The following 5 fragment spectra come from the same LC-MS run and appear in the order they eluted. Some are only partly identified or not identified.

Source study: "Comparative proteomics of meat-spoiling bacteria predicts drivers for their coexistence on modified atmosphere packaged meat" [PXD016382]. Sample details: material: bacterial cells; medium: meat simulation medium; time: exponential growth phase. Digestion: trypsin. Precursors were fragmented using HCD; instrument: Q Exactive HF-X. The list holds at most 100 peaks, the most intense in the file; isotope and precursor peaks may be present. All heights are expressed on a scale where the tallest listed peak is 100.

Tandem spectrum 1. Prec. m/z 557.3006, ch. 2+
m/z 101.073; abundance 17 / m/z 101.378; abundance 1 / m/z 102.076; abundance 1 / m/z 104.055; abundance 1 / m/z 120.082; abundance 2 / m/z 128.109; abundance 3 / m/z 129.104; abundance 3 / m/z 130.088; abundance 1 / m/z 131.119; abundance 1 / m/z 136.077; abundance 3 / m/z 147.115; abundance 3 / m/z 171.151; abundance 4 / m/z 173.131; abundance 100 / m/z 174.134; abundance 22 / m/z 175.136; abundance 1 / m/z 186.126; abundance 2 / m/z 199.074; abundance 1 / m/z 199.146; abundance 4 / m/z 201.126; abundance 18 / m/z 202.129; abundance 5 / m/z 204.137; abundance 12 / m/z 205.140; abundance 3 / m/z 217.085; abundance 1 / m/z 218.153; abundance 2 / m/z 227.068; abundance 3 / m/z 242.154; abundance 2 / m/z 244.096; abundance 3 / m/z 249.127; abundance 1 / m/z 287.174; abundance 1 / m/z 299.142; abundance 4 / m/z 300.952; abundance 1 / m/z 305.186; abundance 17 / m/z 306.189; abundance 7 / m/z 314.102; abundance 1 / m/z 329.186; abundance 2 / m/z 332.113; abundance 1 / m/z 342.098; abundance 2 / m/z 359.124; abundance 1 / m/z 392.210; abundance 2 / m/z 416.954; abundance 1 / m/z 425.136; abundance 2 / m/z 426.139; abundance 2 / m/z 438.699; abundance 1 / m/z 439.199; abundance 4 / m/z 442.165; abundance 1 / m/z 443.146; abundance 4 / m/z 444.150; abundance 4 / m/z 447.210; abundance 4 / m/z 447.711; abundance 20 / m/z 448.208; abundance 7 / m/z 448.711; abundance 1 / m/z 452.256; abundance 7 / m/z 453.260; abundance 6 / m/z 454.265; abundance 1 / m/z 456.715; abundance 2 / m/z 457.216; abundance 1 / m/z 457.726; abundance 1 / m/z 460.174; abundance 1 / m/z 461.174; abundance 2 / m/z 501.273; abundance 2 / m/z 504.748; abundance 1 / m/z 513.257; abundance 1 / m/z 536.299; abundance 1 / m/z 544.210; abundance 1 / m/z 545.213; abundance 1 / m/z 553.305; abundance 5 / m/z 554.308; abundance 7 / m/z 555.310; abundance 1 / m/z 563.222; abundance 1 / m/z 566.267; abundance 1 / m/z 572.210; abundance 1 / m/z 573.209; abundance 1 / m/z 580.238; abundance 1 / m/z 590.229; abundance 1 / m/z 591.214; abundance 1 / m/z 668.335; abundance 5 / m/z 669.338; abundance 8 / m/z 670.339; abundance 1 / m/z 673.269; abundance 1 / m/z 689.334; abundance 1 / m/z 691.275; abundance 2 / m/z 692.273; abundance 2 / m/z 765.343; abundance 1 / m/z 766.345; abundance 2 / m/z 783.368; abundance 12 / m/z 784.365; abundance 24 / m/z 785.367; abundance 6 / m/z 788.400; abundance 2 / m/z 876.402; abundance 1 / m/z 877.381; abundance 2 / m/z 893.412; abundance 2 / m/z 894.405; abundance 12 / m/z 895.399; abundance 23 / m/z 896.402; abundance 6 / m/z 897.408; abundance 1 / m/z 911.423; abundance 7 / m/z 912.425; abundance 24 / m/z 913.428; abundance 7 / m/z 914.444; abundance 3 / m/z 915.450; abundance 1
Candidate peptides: {"VVMPANPADAK at M+1": "60%"}
Fragment matches: 147.115 y1 +K, 218.153 y2 +A, 501.273 y5 +PAD, 392.210 y8(2+) +PAN, 914.444 y9 +M, 457.726 y9(2+), 199.146 b2 +VV, 129.104 y1-H2O, 130.088 y1-NH3, 201.126 y2-NH3, 668.335 y7-H2O, 171.151 a2, 104.055 immonium M, 202.129 y2-NH3 M+1, 669.338 y7-H2O M+1, 670.339 y7-H2O M+2, 915.450 y9 M+1

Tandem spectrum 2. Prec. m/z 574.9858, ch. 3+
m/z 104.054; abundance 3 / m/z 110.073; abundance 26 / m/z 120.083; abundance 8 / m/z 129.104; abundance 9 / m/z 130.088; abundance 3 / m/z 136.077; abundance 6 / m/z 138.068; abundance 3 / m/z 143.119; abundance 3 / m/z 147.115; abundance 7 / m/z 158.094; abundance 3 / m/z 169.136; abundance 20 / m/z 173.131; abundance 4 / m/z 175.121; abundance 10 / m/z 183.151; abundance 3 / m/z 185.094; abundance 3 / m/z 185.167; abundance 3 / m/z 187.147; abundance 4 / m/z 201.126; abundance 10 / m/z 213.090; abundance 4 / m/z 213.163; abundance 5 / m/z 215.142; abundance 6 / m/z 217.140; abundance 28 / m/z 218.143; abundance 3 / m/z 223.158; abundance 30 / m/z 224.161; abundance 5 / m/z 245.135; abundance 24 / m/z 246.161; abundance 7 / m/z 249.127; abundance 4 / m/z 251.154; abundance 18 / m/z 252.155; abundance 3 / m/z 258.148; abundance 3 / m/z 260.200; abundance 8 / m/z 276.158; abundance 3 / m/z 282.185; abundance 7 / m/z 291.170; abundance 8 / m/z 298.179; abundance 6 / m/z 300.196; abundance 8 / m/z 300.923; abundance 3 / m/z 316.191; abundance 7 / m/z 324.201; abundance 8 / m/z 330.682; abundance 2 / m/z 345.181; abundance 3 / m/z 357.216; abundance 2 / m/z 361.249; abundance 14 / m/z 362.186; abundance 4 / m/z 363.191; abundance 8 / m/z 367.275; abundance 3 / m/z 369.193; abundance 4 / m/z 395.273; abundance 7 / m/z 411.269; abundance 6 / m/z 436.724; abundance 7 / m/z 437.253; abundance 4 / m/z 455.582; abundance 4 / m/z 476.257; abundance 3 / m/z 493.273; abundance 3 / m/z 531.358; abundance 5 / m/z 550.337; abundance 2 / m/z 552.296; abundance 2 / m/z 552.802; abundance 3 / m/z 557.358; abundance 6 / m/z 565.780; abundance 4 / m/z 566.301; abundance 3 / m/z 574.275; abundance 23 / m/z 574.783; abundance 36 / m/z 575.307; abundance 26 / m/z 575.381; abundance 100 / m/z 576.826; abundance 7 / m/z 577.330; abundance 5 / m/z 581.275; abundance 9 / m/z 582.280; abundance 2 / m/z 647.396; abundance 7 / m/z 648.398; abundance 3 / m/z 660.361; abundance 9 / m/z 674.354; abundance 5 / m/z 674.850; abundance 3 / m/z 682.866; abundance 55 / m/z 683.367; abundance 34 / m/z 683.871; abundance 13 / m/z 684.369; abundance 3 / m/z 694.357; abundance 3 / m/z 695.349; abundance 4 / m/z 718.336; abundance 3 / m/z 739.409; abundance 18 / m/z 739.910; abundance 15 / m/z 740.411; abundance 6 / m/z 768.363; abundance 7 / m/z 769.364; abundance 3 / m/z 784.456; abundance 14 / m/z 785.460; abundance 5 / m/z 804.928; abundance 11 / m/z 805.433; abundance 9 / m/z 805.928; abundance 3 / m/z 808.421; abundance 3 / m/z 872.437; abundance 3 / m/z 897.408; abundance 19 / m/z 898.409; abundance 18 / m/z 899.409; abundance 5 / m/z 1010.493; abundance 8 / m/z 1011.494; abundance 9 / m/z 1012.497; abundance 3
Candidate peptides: {"LMIPDRPDHPIVYR at M+1": "99%"}
Fragment matches: 175.121 y1 +R, 437.253 y3 +VY, 550.337 y4 +I, 647.396 y5 +P, 324.201 y5(2+), 784.456 y6 +H, 576.826 y9(2+) +RPD, 682.866 y11(2+) +PD, 455.582 y11(3+), 739.409 y12(2+) +I, 493.273 y12(3+), 804.928 y13(2+) +M, 245.135 b2 +LM, 158.094 y1-NH3, 674.354 y11-NH3(2+), 552.296 b5-H2O, 217.140 a2, 369.193 int. PDR, 581.275 int. PDRPD, 718.336 int. PDRPDH, 104.054 immonium M, 110.073 immonium H, 136.077 immonium Y, 218.143 a2 M+1, 577.330 y9(2+) M+1, 582.280 int. PDRPD M+1, 648.398 y5 M+1, 674.850 y11-NH3(2+) M+1, 683.367 y11(2+) M+1, 683.871 y11(2+) M+2, 684.369 y11(2+) M+3, 739.910 y12(2+) M+1, 740.411 y12(2+) M+2, 785.460 y6 M+1, 805.433 y13(2+) M+1, 805.928 y13(2+) M+2

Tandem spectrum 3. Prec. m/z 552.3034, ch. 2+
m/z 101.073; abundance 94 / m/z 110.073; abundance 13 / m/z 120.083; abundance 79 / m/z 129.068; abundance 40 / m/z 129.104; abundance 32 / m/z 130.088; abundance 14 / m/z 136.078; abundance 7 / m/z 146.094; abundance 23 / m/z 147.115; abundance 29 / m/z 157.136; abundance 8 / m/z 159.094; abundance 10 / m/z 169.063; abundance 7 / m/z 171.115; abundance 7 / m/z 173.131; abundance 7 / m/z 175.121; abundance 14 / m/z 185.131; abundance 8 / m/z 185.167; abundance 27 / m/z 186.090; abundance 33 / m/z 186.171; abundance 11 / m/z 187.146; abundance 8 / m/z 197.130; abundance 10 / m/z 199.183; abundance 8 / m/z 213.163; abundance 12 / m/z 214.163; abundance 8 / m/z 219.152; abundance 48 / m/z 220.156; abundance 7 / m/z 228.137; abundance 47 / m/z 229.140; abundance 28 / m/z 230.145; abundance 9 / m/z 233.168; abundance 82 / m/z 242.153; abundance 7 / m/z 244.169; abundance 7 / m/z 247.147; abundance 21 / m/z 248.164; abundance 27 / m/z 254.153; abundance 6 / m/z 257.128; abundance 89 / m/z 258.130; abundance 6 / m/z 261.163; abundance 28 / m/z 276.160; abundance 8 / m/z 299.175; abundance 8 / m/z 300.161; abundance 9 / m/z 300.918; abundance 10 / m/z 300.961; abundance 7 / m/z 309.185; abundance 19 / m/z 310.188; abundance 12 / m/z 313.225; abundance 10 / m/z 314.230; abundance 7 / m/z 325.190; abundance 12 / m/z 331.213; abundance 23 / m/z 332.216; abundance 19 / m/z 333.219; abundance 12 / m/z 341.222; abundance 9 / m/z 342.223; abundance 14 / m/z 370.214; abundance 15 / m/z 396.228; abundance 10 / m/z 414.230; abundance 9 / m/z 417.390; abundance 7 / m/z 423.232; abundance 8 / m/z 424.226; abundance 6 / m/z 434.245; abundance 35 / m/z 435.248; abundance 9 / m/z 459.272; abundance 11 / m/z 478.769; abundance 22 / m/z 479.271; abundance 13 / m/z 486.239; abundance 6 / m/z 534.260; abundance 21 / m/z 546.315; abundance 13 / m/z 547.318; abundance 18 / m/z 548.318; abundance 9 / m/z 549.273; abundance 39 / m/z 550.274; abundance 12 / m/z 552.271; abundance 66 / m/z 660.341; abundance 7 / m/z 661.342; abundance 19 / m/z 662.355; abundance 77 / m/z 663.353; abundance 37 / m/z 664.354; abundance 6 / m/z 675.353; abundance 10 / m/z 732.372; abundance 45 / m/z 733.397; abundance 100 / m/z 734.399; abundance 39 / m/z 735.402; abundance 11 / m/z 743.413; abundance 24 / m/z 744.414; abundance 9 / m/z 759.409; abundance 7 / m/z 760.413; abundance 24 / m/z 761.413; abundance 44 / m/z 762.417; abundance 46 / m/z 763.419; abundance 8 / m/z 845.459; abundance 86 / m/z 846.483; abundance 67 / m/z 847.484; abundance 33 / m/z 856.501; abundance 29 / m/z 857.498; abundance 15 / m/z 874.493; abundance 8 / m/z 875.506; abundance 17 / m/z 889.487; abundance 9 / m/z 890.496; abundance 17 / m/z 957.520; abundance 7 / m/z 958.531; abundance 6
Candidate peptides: {"AGQLALDWTK at M+1": "99%"}
Fragment matches: 147.115 y1 +K, 248.164 y2 +T, 434.245 y3 +W, 549.273 y4 +D, 662.355 y5 +L, 733.397 y6 +A, 846.483 y7 +L, 129.068 b2 +AG, 257.128 b3 +Q, 370.214 b4 +L, 129.104 y1-H2O, 130.088 y1-NH3, 957.520 y8-NH3, 478.769 y8-H2O(2+), 424.226 b5-NH3, 101.073 a2, 299.175 int. GQL, 300.161 int. ALD, 486.239 int. ALDW, 159.094 immonium W, 258.130 b3 M+1, 435.248 y3 M+1, 479.271 y8-H2O(2+) M+1, 550.274 y4 M+1, 663.353 y5 M+1, 664.354 y5 M+2, 734.399 y6 M+1, 735.402 y6 M+2, 847.484 y7 M+1, 958.531 y8-NH3 M+1

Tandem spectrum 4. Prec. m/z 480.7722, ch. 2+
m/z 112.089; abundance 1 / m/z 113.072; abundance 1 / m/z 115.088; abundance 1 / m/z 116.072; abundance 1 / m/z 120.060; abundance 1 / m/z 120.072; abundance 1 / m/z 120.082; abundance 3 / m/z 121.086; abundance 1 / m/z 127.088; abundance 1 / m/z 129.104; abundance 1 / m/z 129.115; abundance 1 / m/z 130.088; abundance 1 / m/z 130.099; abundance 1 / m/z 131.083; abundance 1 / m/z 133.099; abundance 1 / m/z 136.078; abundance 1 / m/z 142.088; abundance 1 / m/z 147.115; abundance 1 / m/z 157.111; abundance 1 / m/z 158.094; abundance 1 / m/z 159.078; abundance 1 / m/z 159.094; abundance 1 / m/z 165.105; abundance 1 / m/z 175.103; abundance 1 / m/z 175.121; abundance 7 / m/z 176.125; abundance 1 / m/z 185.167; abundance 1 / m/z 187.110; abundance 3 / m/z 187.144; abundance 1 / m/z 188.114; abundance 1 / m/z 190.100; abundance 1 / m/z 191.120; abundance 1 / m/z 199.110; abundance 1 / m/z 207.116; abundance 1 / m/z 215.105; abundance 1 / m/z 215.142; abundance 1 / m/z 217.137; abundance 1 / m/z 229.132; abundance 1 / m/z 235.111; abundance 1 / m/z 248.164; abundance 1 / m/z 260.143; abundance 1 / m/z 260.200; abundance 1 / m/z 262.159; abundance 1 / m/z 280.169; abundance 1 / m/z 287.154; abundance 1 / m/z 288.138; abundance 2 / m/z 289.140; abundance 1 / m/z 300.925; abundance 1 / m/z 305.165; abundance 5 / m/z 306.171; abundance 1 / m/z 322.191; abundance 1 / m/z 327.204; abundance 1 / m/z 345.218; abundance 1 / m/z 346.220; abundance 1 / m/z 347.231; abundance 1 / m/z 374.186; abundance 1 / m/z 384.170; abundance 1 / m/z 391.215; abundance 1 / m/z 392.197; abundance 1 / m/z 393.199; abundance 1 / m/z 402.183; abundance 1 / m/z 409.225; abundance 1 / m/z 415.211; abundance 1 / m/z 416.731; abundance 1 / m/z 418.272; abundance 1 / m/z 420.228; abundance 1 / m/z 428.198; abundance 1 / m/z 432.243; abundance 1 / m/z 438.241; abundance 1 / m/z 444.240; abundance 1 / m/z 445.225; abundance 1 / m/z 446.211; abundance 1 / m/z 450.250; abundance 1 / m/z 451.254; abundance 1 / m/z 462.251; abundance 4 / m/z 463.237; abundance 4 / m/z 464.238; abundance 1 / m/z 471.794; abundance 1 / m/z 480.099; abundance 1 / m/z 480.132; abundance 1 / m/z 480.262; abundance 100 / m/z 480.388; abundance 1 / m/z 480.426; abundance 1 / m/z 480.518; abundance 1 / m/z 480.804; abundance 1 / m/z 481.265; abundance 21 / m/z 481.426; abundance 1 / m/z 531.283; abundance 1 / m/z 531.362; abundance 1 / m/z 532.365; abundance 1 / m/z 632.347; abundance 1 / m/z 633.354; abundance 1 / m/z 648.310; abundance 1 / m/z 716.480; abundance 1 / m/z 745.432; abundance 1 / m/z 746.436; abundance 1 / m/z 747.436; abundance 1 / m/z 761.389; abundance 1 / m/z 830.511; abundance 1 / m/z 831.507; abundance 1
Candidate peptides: {"DVLTWPTK at M+1": "80%"}
Fragment matches: 147.115 y1 +K, 248.164 y2 +T, 345.218 y3 +P, 632.347 y5 +TW, 745.432 y6 +L, 215.105 b2 +DV, 129.104 y1-H2O, 130.088 y1-NH3, 327.204 y3-H2O, 187.110 a2, 159.094 immonium W, 188.114 a2 M+1, 346.220 y3 M+1, 633.354 y5 M+1, 746.436 y6 M+1, 747.436 y6 M+2

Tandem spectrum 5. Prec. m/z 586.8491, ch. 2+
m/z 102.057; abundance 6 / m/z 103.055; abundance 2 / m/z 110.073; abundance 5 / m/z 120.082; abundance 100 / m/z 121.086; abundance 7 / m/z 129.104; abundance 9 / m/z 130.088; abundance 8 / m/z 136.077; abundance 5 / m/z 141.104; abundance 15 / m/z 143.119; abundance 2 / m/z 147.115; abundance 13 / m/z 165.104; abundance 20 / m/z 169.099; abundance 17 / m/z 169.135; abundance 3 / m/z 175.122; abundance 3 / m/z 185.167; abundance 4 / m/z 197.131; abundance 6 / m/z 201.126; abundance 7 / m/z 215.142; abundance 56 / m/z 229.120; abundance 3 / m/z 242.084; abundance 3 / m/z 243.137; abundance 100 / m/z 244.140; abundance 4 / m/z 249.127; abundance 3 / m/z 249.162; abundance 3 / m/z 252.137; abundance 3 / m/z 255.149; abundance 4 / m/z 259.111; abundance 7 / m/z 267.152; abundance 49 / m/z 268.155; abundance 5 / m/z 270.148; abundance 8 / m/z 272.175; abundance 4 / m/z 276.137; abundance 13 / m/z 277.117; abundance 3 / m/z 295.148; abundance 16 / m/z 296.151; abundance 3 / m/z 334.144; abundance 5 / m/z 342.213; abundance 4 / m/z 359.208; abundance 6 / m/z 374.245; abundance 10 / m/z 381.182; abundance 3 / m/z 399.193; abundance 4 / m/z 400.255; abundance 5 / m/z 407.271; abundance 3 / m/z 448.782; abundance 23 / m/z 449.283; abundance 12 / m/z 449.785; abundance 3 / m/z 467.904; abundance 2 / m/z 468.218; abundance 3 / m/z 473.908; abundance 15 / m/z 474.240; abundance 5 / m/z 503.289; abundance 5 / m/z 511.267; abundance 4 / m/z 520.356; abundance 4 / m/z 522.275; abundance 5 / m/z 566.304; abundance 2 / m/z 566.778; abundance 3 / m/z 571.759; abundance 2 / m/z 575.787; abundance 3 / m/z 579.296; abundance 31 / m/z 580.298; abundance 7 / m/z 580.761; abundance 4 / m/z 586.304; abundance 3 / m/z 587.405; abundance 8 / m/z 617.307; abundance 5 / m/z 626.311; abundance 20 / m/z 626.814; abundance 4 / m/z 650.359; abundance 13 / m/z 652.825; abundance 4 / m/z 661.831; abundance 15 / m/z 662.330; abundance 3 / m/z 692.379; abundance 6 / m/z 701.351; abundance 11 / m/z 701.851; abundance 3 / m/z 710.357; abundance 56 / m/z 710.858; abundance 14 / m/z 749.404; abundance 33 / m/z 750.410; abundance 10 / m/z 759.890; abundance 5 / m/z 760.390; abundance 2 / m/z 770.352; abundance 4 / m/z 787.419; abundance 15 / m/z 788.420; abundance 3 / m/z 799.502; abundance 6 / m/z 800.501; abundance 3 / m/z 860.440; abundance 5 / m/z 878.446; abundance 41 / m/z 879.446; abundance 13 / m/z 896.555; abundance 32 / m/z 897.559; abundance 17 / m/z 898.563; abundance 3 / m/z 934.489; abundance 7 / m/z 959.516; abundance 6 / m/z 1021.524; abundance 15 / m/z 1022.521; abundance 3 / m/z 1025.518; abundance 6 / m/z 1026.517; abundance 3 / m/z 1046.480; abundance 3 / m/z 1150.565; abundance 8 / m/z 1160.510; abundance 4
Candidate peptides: {"FQPPLVITEK at M+1": "65%"}
Fragment matches: 147.115 y1 +K, 799.502 y7, 400.255 y7(2+), 896.555 y8 +P, 448.782 y8(2+), 276.137 b2 +FQ, 129.104 y1-H2O, 130.088 y1-NH3, 259.111 b2-NH3, 566.304 b5-NH3, 407.271 int. PPLV, 520.356 int. PPLVI, 102.057 immonium E, 120.082 immonium F, 121.086 immonium F M+1, 449.283 y8(2+) M+1, 449.785 y8(2+) M+2, 800.501 y7 M+1, 897.559 y8 M+1, 898.563 y8 M+2